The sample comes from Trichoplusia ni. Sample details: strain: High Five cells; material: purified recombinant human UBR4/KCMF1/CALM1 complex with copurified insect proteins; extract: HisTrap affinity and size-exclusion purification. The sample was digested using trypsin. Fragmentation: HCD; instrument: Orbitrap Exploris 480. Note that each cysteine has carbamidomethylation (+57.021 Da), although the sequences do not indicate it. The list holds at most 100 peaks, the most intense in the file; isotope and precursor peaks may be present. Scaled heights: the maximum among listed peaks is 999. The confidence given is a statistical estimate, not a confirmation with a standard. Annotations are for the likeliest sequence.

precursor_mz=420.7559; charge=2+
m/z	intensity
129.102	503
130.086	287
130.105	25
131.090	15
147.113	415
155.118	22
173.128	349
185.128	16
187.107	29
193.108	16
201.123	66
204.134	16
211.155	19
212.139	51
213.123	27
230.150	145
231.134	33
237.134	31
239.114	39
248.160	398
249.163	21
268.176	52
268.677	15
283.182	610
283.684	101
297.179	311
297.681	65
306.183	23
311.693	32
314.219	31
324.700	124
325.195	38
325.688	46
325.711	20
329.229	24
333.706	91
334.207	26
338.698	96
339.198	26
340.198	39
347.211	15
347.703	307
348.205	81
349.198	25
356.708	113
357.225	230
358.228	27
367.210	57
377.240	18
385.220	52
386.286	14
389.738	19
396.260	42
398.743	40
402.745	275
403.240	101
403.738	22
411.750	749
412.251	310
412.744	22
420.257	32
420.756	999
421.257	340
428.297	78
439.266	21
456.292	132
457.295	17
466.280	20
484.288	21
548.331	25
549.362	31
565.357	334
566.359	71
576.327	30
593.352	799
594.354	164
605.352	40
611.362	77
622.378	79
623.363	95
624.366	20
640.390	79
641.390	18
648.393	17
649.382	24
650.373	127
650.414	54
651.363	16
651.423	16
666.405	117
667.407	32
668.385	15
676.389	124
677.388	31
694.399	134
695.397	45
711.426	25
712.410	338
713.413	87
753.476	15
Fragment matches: y(1)-H2O+ = 129.10 | y(1)-NH3+ = 130.09 | y(1)-H2O+ M+1 = 130.11 | y(1)-NH3+ M+1 = 131.09 | y(1)+ = 147.11 | a(2)+ = 173.13 | b(2)+ = 201.12 | y(2)-H2O+ = 230.15 | y(2)-NH3+ = 231.13 | int(VH) = 237.13 | int(HT) = 239.11 | y(2)+ = 248.16 | y(2)+ M+1 = 249.16 | b(5)++ = 297.18 | b(5)++ M+1 = 297.68 | y(5)-H2O++ = 311.69 | a(3)+ = 329.23 | b(6)-H2O++ = 338.70 | b(6)-H2O++ M+1 = 339.20 | b(3)-NH3+ = 340.20 | b(6)++ = 347.70 | b(6)++ M+1 = 348.21 | b(3)+ = 357.23 | b(3)+ M+1 = 358.23 | y(3)-H2O+ = 367.21 | y(6)++ = 377.24 | y(3)+ = 385.22 | prec-H2O++ = 411.75 | prec-H2O++ M+1 = 412.25 | prec++ = 420.76 | prec++ M+1 = 421.26 | a(4)+ = 428.30 | b(4)-NH3+ = 439.27 | b(4)+ = 456.29 | b(4)+ M+1 = 457.30 | y(4)-H2O+ = 466.28 | y(4)+ = 484.29 | a(5)+ = 565.36 | a(5)+ M+1 = 566.36 | b(5)-NH3+ = 576.33 | b(5)+ = 593.35 | b(5)+ M+1 = 594.35 | y(5)-H2O+ = 622.38 | y(5)-NH3+ = 623.36 | y(5)-NH3+ M+1 = 624.37 | y(5)+ = 640.39 | y(5)+ M+1 = 641.39 | a(6)+ = 666.41 | a(6)+ M+1 = 667.41 | b(6)-H2O+ = 676.39 | b(6)-H2O+ M+1 = 677.39 | b(6)+ = 694.40 | b(6)+ M+1 = 695.40 | y(6)+ = 753.48
Peptide: SLRVHTK
Probability: 99%
Elemental formula: C36H65N13O10 | Theoretical neutral mass: 839.4977 Da | Backbone bonds with an ion: 6 of 6 | Protein: 60S ribosomal protein L3 (LOC113506956, A0A7E5WYP5) | Location: 350-356 | Residues whose order the peaks leave open: none